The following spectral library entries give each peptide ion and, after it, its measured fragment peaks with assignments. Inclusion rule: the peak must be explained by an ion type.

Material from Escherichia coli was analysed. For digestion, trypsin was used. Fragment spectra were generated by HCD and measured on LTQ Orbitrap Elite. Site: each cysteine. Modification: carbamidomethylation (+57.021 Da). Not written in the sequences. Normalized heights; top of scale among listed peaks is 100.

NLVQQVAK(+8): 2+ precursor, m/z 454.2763
137.116 20 y1-H2O
155.127 22 y1
200.139 100 a2
226.165 10 y2
228.135 35 b2
356.194 25 int(VQQ)
564.330 17 y5-NH3
581.355 29 y5
680.418 60 y6
Assignment confidence: good, 95%